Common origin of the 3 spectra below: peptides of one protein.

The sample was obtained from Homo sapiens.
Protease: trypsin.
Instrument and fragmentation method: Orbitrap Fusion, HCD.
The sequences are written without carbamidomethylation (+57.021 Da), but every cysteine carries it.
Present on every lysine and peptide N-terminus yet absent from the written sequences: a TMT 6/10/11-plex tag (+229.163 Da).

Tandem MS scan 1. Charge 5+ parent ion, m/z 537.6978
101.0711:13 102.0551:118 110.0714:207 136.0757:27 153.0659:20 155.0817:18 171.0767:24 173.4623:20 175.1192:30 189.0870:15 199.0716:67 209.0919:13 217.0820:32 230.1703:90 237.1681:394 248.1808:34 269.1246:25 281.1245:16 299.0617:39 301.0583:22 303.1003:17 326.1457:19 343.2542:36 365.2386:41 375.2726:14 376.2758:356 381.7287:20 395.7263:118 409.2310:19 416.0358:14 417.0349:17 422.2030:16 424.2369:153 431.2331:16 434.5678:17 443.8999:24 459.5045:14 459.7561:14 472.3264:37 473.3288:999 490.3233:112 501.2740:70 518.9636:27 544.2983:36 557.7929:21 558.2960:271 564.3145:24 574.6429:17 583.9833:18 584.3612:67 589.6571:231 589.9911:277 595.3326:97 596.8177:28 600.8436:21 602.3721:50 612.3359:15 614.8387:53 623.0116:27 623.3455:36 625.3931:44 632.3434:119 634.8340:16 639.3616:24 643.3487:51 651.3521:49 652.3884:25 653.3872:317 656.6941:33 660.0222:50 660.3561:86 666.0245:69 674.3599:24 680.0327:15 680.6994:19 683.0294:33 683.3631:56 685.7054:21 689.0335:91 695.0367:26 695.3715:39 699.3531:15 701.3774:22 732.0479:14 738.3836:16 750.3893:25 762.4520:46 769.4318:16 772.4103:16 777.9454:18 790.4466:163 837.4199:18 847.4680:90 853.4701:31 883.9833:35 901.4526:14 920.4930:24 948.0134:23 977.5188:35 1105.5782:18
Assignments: 376.2758 y1, 473.3288 y2, 237.1681 y2^2, 602.3721 y3, 459.7561 y6^2, 343.2542 b1, 490.3233 b2, 653.3872 b3, 790.4466 b4, 395.7263 b4^2, 847.4680 b5, 424.2369 b5^2, 501.2740 b7^2, 558.2960 b8^2, 614.8387 b9^2, 643.3487 b10^2, 777.9454 b12^2, 518.9636 b12^3, 883.9833 b14^2, 589.6571 b14^3, 948.0134 b15^2, 632.3434 b15^3, 666.0245 b16^3, 695.0367 b17^3, 584.3612 y3-H2O, 634.8340 b10-NH3^2, 769.4318 b12-NH3^2, 625.3931 a3, 762.4520 a4, 155.0817 GP internal, 171.0767 TS-H2O internal, 189.0870 TS internal, 199.0716 SE-H2O internal, 217.0820 SE internal, 269.1246 PGN internal, 326.1457 GPGN internal, 101.0711 immonium Q, 102.0551 immonium E, 110.0714 immonium H, 136.0757 immonium Y, 230.1703 whole tag, 589.9911 b14^3 isotope, 695.3715 b17^3 isotope
Possible identities:
* LFYHGPGNLGIRPDQTSEPK | 99%

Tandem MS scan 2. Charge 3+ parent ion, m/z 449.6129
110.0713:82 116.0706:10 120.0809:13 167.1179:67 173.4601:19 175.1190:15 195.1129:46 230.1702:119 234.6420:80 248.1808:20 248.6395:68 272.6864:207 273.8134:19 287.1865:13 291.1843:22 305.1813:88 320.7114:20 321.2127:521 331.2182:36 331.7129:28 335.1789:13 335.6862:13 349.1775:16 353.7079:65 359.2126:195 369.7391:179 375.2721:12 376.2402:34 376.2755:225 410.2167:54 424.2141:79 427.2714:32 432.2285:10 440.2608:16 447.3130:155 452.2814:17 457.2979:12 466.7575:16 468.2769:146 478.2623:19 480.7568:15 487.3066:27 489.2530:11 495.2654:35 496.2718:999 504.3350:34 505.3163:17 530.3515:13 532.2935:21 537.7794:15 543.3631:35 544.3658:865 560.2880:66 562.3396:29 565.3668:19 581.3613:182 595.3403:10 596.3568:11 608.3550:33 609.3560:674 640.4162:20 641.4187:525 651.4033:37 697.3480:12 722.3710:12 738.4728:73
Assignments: 376.2755 y1, 447.3130 y2, 544.3658 y3, 272.6864 y3^2, 641.4187 y4, 321.2127 y4^2, 738.4728 y5, 369.7391 y5^2, 359.2126 b1, 496.2718 b2, 248.6395 b2^2, 609.3560 b3, 305.1813 b3^2, 353.7079 b4^2, 478.2623 b2-H2O, 331.2182 a1, 468.2769 a2, 581.3613 a3, 167.1179 PP-CO internal, 195.1129 PP internal, 110.0713 immonium H, 230.1702 whole tag
Possible identities:
* EHLPPPAK | 99%

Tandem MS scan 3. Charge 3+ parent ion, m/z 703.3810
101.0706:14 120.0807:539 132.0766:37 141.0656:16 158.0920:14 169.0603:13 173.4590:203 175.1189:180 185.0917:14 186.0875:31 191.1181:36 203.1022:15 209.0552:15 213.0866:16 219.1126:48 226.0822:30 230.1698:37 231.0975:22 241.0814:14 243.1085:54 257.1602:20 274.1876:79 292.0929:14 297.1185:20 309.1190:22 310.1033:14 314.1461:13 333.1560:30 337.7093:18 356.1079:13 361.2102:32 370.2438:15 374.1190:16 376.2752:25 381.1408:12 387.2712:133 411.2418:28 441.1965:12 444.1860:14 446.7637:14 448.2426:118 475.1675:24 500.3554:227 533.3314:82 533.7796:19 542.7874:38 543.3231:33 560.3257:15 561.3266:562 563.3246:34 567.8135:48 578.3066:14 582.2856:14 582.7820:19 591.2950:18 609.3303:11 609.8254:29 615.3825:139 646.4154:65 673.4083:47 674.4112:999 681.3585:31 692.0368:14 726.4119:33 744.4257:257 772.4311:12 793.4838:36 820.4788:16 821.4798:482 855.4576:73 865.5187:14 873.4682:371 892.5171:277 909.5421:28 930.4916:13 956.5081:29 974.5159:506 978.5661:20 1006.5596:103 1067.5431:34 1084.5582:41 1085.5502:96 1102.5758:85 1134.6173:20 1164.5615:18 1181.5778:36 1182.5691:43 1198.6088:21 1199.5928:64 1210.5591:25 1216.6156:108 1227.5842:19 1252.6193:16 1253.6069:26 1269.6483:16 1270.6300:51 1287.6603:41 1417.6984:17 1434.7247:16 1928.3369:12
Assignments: 175.1189 y1, 274.1876 y2, 387.2712 y3, 500.3554 y4, 615.3825 y5, 744.4257 y6, 873.4682 y7, 974.5159 y8, 1102.5758 y9, 1216.6156 y10, 1287.6603 y11, 1434.7247 y12, 361.2102 b1, 448.2426 b2, 561.3266 b3, 674.4112 b4, 821.4798 b5, 892.5171 b6, 1006.5596 b7, 1134.6173 b8, 158.0920 y1-NH3, 257.1602 y2-NH3, 370.2438 y3-NH3, 726.4119 y6-H2O, 855.4576 y7-H2O, 956.5081 y8-H2O, 1084.5582 y9-H2O, 1085.5502 y9-NH3, 542.7874 y9-H2O^2, 1198.6088 y10-H2O, 1199.5928 y10-NH3, 1269.6483 y11-H2O, 1270.6300 y11-NH3, 1417.6984 y12-NH3, 533.3314 a3, 646.4154 a4, 793.4838 a5, 978.5661 a7, 186.0875 AN internal, 191.1181 FA-CO internal, 203.1022 TE-CO internal, 213.0866 TE-H2O internal, 219.1126 FA internal, 231.0975 TE internal, 243.1085 NQ internal, 314.1461 ANQ internal, 333.1560 FAN internal, 356.1079 EED-H2O internal, 374.1190 EED internal, 475.1675 TEED internal, 101.0706 immonium Q, 120.0807 immonium F, 230.1698 whole tag
Possible identities:
* MSLIFANQTEEDILVR | 99%

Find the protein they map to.
NADH-cytochrome b5 reductase 2 (CYB5R2, Q6BCY4).

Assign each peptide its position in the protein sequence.
LFYHGPGNLGIRPDQTSEPK (124-143), MSLIFANQTEEDILVR (179-194), EHLPPPAK (235-242).

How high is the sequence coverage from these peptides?
The peptides include 44 of the 276 residues of the protein (16%).